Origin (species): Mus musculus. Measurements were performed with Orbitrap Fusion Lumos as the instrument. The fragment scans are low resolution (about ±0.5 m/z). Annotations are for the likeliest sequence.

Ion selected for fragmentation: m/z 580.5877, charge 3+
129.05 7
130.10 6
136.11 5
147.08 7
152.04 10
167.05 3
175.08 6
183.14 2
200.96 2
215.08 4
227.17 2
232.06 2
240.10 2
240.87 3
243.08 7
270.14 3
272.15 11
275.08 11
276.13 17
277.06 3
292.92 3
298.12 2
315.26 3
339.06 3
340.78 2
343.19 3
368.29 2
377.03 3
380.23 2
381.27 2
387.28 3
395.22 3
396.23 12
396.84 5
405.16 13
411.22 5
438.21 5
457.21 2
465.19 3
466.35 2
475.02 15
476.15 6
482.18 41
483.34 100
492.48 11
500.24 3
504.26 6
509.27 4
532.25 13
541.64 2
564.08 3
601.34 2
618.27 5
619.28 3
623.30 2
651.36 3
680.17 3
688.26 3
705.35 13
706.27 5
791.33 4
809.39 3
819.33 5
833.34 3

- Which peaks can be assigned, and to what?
  y1: 175.08
a2: 215.08
b2: 243.08
y2: 276.13
y3: 405.16
b4-H3PO4: 411.22
y8^2: 482.18
y4: 504.26
y5: 618.27
y6-NH3: 688.26
y6: 705.35
y6 iso1: 706.27
b8-H3PO4: 809.39
y7: 833.34

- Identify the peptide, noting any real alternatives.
  LEVS[Phospho]PGDEQSNVETR
Confidence in the match: 0.99